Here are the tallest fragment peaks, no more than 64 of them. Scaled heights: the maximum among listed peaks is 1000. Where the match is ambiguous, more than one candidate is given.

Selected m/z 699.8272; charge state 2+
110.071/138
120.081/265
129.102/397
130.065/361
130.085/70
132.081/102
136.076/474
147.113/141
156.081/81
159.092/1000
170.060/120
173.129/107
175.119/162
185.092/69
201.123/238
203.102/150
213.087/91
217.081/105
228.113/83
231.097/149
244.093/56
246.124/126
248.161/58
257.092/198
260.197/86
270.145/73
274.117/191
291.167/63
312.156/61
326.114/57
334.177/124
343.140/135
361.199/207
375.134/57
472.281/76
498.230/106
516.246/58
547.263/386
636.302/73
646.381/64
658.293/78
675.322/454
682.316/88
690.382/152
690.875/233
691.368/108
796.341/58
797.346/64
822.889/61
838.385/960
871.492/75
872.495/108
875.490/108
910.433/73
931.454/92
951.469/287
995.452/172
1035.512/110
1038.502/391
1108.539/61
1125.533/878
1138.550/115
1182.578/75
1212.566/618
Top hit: WSSSLYQGEWR (near certain)
Molecular formula: C64H87N17O19
Precursor mass error: +2.5 ppm
Share of listed intensity explained: 56%
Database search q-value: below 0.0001
Precursor neutral mass: 1397.640 Da
Peak identities: 136.076 [imm. Y], 159.092 [imm. W], 173.129 [SL-CO internal], 175.119 [y1], 201.123 [SL internal], 246.124 [a2], 274.117 [b2], 343.140 [b3-H2O], 361.199 [y2], 547.263 [y4], 658.293 [y5-NH3], 675.322 [y5], 838.385 [y6], 951.469 [y7], 1038.502 [y8], 1125.533 [y9], 1212.566 [y10]

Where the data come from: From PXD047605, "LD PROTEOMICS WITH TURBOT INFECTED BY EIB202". The material is from Scophthalmus maximus. Experimental condition: material: liver lipid droplets; time: 48 hours post-injection; treatment: PBS injection (control). Protein cleavage by trypsin. Acquisition details: instrument Q Exactive HF, fragmentation HCD.